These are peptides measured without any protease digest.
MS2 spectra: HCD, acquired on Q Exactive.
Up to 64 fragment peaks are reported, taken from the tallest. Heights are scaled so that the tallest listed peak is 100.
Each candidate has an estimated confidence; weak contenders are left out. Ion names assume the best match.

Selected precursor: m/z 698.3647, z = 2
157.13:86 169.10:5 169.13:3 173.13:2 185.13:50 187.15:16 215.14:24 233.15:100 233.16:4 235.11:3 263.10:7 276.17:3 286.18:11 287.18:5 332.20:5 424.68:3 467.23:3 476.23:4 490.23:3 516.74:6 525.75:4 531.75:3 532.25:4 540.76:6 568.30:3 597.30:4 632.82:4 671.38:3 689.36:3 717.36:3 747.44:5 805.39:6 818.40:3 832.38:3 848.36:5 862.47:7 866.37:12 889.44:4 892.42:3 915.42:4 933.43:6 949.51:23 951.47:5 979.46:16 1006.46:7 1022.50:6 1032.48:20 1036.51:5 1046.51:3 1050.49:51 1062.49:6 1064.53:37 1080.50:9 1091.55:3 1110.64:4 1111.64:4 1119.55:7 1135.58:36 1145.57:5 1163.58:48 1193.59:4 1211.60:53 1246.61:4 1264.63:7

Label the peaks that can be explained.
233.15 -> y2 +TL; 747.44 -> y7; 862.47 -> y8 +D; 949.51 -> y9 +S; 1064.53 -> y10 +D; 1211.60 -> y11 +F; 185.13 -> b2 +AL; 332.20 -> b3 +F; 805.39 -> b7; 892.42 -> b8 +S; 1050.49 -> b10 +GT; 525.75 -> b10^2; 1163.58 -> b11 +I; 1264.63 -> b12 +T; 632.82 -> b12^2; 215.14 -> y2-H2O; 1046.51 -> y10-H2O; 1193.59 -> y11-H2O; 597.30 -> y11-H2O^2; 1032.48 -> b10-H2O; 516.74 -> b10-H2O^2; 1145.57 -> b11-H2O; 1246.61 -> b12-H2O; 157.13 -> a2; 1022.50 -> a10; 1135.58 -> a11; 689.36 -> precursor-H2O^2; 235.11 -> int(FD-CO); 263.10 -> int(FD)

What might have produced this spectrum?
ALFDSDRSGTITL
P(correct): 0.99

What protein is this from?
NADPH oxidase 5 (NOX5, Q96PH1), residues 67 to 79.

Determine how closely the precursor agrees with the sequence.
Calculation gives m/z 698.3594, hence an error of +7.7 ppm.

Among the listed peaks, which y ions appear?
y2, y7, y8, y9, y10 and y11.

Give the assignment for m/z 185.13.
m/z 185.13 is b2: the first 2 residues (AL), charge 1+.